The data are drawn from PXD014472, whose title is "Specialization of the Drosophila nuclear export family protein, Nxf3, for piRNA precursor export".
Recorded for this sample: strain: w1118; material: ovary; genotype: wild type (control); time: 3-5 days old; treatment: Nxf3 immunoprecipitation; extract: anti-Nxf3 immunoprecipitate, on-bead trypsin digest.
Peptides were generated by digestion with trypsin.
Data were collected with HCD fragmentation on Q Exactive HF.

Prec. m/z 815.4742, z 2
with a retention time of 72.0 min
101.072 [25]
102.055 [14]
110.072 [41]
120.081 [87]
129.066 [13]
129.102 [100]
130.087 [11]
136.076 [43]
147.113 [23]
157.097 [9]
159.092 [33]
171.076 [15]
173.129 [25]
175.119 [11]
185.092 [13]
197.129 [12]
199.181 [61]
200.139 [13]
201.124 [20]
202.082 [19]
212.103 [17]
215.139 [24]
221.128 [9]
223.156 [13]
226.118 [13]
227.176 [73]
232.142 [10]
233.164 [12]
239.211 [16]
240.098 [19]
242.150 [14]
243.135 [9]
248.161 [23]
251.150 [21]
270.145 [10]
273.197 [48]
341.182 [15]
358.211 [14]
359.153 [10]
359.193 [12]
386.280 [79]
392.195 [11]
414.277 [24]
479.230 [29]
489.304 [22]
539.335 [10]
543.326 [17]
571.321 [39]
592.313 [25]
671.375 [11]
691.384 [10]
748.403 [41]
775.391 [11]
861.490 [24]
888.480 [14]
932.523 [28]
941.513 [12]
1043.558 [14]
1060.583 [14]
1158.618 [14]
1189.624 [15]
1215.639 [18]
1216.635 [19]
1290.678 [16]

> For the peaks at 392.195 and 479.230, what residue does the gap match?
They sit 87.035 apart, and that matches serine (S) (residue mass 87.032).

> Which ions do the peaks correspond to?
y(1) at 147.113, y(3) at 392.195, y(4) at 479.230, y(5) at 592.313, y(6) at 691.384, y(7) at 748.403, y(8) at 861.490, y(9) at 932.523, y(10) at 1060.583, y(11) at 1189.624, y(12) at 1290.678, b(2) at 227.176, y(1)-H2O at 129.102, y(1)-NH3 at 130.087, y(10)-NH3 at 1043.558, a(2) at 199.181, ALG internal at 242.150, imm. Q at 101.072, imm. E at 102.055

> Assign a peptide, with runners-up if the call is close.
* LLLTEQALGVLSNMK 90%

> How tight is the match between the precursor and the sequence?
Calc. m/z 815.4658, error +10.3 ppm.

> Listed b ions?
b2.

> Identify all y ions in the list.
y1, y3, y4, y5, y6, y7, y8, y9, y10, y11 and y12.